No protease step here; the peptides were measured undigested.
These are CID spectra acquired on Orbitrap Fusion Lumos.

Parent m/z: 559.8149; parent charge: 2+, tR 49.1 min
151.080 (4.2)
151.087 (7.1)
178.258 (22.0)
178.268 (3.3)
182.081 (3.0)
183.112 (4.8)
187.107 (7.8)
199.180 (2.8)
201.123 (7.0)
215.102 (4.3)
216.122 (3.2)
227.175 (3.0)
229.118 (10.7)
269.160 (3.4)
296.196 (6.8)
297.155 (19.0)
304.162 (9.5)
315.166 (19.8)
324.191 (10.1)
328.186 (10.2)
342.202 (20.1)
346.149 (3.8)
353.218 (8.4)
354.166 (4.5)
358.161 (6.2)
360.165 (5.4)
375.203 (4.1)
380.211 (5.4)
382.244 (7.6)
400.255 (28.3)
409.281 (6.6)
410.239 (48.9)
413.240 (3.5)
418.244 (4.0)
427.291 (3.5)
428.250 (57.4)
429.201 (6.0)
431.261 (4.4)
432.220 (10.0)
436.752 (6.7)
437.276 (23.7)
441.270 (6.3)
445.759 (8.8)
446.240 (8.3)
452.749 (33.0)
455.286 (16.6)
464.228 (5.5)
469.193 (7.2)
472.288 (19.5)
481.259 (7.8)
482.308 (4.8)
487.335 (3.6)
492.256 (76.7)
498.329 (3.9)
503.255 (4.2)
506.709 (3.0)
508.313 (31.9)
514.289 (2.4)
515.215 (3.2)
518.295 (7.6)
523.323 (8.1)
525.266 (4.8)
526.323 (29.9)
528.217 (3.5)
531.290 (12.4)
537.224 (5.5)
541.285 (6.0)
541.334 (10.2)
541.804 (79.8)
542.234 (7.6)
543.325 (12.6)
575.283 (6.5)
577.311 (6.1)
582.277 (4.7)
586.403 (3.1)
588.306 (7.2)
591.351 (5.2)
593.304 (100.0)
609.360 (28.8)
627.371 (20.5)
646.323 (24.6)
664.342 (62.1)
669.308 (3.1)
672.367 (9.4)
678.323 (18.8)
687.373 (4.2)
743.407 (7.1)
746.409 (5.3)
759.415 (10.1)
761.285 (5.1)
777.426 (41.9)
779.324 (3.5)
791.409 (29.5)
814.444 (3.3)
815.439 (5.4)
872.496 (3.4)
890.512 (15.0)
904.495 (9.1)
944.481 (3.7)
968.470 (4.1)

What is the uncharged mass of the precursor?
1117.615 Da, i.e. (m/z − 1.00728) × 2.

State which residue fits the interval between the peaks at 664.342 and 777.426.
The distance between the peaks is 113.084, which fits the residue mass of leucine or isoleucine (L/I), 113.084.

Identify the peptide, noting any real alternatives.
EVILATPYGR
P(correct): 99%

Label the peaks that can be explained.
y4 = 492.256; y5 +T = 593.304; y5^2 = 297.155; y6 +A = 664.342; y7 +L = 777.426; y8 +I = 890.512; y8^2 = 445.759; b2 +EV = 229.118; b3 +I = 342.202; b4 +L = 455.286; b5 +A = 526.323; b6 +T = 627.371; y7-H2O = 759.415; y7-H2O^2 = 380.211; y8-H2O = 872.496; y8-H2O^2 = 436.752; b3-H2O = 324.191; b4-H2O = 437.276; b5-H2O = 508.313; b6-H2O = 609.360; a2 = 201.123; a4 = 427.291; a5 = 498.329; IL-CO internal = 199.180; IL internal = 227.175

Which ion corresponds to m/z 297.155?
m/z 297.155 is assigned as y5^2, that is, the last 5 residues (TPYGR), charge 2+.

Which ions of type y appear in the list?
y4, y5, y6, y7 and y8.

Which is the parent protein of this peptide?
DENN domain-containing protein 4C (DENND4C, Q5VZ89), residues 116 to 125.